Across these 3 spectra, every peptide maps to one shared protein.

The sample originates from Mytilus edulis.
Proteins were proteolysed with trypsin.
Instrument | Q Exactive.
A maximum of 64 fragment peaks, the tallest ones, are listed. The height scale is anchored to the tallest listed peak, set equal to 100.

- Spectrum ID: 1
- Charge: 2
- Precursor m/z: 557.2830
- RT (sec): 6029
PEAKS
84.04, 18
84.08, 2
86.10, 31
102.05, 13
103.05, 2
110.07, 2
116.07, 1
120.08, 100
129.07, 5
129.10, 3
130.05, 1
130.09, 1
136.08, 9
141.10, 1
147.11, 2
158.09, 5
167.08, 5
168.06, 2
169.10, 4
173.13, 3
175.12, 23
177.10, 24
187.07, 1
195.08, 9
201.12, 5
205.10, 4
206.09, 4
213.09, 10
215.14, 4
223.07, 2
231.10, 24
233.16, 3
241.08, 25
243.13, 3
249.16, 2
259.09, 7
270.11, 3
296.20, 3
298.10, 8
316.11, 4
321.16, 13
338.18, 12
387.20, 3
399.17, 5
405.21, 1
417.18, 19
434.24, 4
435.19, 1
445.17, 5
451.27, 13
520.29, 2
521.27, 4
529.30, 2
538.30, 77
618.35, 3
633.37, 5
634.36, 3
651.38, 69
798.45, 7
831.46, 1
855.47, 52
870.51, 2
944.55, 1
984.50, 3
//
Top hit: EEGFLSLYR (99%)
Explained peaks: 175.12 -> y1 | 338.18 -> y2 | 451.27 -> y3 | 538.30 -> y4 | 651.38 -> y5 | 798.45 -> y6 | 855.47 -> y7 | 984.50 -> y8 | 259.09 -> b2 | 316.11 -> b3 | 158.09 -> y1-NH3 | 321.16 -> y2-NH3 | 434.24 -> y3-NH3 | 520.29 -> y4-H2O | 521.27 -> y4-NH3 | 633.37 -> y5-H2O | 634.36 -> y5-NH3 | 241.08 -> b2-H2O | 298.10 -> b3-H2O | 445.17 -> b4-H2O | 102.05 -> a1 | 231.10 -> a2 | 173.13 -> int(LS-CO) | 177.10 -> int(GF-CO) | 187.07 -> int(EG) | 201.12 -> int(LS) | 205.10 -> int(GF) | 405.21 -> int(GFLS) | 84.04 -> imm E-H2O | 86.10 -> imm L/I | 120.08 -> imm F | 136.08 -> imm Y

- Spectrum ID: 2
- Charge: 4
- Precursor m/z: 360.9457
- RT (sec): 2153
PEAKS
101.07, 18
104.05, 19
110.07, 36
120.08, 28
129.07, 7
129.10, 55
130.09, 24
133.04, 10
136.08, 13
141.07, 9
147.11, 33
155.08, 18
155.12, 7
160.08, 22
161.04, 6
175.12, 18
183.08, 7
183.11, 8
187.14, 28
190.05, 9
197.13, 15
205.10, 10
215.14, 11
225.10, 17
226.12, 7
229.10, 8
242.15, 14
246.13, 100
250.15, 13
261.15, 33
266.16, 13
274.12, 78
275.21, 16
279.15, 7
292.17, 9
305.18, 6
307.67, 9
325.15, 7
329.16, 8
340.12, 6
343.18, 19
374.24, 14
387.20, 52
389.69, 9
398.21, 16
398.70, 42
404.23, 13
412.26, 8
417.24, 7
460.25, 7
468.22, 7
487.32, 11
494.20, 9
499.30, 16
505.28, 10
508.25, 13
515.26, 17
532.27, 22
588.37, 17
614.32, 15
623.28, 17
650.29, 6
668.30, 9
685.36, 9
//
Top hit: C(cam)LLQIQADSHKK (99%)
Explained peaks: 147.11 -> y1 | 275.21 -> y2 | 412.26 -> y3 | 499.30 -> y4 | 250.15 -> y4^2+ | 614.32 -> y5 | 307.67 -> y5^2+ | 685.36 -> y6 | 343.18 -> y6^2+ | 274.12 -> b2 | 387.20 -> b3 | 515.26 -> b4 | 129.10 -> y1-H2O | 130.09 -> y1-NH3 | 398.21 -> y7-H2O^2+ | 398.70 -> y7-NH3^2+ | 133.04 -> a1 | 246.13 -> a2 | 225.10 -> int(SH) | 242.15 -> int(LQ) | 266.16 -> int(HK) | 340.12 -> int(DSH) | 468.22 -> int(DSHK) | 101.07 -> imm Q | 110.07 -> imm H

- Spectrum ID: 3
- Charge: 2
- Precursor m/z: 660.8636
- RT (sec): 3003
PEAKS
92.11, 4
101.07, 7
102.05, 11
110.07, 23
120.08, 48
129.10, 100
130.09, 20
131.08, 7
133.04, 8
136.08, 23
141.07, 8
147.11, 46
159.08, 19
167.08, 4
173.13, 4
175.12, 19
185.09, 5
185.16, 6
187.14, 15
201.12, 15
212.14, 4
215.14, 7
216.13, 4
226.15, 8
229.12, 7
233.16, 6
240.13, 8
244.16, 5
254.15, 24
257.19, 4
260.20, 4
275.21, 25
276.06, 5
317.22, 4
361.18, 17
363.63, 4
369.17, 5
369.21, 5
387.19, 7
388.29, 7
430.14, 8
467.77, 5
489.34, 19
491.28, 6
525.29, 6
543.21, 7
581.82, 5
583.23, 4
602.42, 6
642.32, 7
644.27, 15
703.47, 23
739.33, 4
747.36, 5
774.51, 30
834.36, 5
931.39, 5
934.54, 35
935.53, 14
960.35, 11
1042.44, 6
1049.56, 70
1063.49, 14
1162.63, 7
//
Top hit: GTIDC(cam)ATITIKK (99%)
Explained peaks: 147.11 -> y1 | 275.21 -> y2 | 388.29 -> y3 | 489.34 -> y4 | 602.42 -> y5 | 703.47 -> y6 | 774.51 -> y7 | 934.54 -> y8 | 467.77 -> y8^2+ | 1049.56 -> y9 | 525.29 -> y9^2+ | 1162.63 -> y10 | 581.82 -> y10^2+ | 159.08 -> b2 | 387.19 -> b4 | 129.10 -> y1-H2O | 130.09 -> y1-NH3 | 257.19 -> y2-H2O | 141.07 -> b2-H2O | 254.15 -> b3-H2O | 369.17 -> b4-H2O | 131.08 -> a2 | 244.16 -> a3 | 187.14 -> int(TI-CO) | 201.12 -> int(ID-CO) | 215.14 -> int(TI) | 229.12 -> int(ID) | 276.06 -> int(DC(cam)) | 133.04 -> imm C(cam)

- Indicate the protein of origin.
  SLC25A20_29 (MEDL_25541, A0A8S3RPJ2).

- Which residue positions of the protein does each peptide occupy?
  GTIDCATITIKK (51-62), CLLQIQADSHKK (133-144), EEGFLSLYR (256-264).

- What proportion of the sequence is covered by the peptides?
  The peptides include 33 of the 298 residues of the protein (11%).